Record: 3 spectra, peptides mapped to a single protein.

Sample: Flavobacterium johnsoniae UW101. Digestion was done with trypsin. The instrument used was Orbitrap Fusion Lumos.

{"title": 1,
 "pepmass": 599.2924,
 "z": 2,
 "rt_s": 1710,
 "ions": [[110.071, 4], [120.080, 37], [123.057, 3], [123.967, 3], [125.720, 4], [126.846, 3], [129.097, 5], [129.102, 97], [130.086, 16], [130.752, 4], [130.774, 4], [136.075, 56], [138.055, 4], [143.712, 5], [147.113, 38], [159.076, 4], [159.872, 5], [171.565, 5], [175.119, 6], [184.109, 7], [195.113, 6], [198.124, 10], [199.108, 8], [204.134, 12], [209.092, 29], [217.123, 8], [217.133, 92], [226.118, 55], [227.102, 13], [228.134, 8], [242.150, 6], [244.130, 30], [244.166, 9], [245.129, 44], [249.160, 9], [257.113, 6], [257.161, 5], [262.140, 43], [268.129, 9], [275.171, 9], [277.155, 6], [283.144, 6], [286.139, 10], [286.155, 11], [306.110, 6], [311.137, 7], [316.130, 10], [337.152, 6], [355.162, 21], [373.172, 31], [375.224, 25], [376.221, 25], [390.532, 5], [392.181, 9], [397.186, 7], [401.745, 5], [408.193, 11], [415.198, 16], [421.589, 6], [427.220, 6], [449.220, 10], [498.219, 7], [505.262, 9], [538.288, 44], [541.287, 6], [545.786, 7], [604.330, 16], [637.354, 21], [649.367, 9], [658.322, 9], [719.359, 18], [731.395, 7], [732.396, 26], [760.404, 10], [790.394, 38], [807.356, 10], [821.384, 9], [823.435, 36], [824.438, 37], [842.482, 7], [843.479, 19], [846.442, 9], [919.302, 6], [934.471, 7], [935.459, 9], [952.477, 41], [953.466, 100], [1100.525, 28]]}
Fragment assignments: 120.08 immonium F, 129.10 y1-H2O, 130.09 y1-NH3, 136.08 immonium Y, 147.11 y1, 204.13 y2, 217.13 a2, 244.13 y5-H2O(2+), 245.13 b2, 257.16 y3-H2O, 275.17 y3, 286.14 int ADV, 376.22 y4, 408.19 b3, 505.26 y5, 604.33 y6, 719.36 y7, 790.39 y8, 953.47 y9, 1100.53 y10
Peptide matches:
1. PFYADVETAGK, probability 0.99

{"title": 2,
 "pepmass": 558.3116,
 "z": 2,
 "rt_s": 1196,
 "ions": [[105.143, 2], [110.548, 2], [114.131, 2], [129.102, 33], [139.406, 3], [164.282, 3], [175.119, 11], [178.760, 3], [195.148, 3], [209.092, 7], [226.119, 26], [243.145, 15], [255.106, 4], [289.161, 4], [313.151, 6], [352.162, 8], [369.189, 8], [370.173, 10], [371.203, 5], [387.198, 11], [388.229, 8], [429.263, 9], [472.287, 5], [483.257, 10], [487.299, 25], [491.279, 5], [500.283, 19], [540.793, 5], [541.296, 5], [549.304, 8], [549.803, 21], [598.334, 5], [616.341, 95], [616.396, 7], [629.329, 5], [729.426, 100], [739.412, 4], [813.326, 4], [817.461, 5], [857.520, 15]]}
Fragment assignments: 175.12 y1, 243.15 int NK, 289.16 y2, 369.19 b4-H2O, 370.17 b4-NH3, 371.20 y3-NH3, 387.20 b4, 388.23 y3, 429.26 y7(2+), 472.29 a5, 483.26 b5-NH3, 487.30 y4, 500.28 b5, 549.30 precursor-H2O(2+), 549.80 precursor-NH3(2+), 598.33 y5-H2O, 616.34 y5, 629.33 b6, 729.43 y6, 857.52 y7
Peptide matches:
1. GSNKIEVVNR, probability 0.99

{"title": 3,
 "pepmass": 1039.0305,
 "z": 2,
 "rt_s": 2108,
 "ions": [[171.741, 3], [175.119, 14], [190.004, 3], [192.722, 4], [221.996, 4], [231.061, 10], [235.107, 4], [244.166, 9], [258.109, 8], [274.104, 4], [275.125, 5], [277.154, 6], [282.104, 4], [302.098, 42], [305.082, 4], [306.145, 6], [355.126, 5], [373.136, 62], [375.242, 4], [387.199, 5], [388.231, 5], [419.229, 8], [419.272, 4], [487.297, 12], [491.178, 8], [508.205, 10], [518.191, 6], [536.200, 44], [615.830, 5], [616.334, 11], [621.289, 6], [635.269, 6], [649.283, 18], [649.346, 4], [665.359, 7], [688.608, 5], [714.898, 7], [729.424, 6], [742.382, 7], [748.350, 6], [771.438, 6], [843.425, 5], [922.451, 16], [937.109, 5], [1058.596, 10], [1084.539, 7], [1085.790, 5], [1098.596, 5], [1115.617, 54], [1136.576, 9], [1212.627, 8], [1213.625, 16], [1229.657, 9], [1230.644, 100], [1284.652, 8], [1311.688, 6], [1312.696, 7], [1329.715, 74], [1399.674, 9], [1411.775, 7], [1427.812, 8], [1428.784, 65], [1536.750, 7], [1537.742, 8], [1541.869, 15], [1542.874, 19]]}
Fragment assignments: 175.12 y1, 231.06 b2, 235.11 int AY, 258.11 int DAA, 274.10 a3, 277.15 int YI, 302.10 b3, 306.15 int AAY, 355.13 b4-H2O, 373.14 b4, 387.20 int GSNK, 388.23 y3, 419.23 int AAYI, 487.30 y4, 508.21 a5, 518.19 b5-H2O, 536.20 b5, 615.83 y11(2+), 621.29 a6, 649.28 b6, 665.36 y12(2+), 714.90 y13(2+), 729.42 y6, 748.35 b7, 771.44 y14(2+), 1058.60 y9, 1098.60 y10-NH3, 1115.62 y10, 1212.63 y11-H2O, 1213.63 y11-NH3, 1230.64 y11, 1312.70 y12-NH3, 1329.72 y12, 1428.78 y13, 1541.87 y14, 1542.87 y14+i
Peptide matches:
1. DDAAYIVVN[Deamidated]GSNKIEVVNR, probability 0.99

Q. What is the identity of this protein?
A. Hypothetical lipoprotein (Fjoh_0092, A5FNU6).

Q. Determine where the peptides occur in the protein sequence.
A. DDAAYIVVNGSNKIEVVNR (88-106), GSNKIEVVNR (97-106), PFYADVETAGK (230-240).

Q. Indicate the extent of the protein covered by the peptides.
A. Residues covered: 30; residues in the protein: 355; coverage: 8%.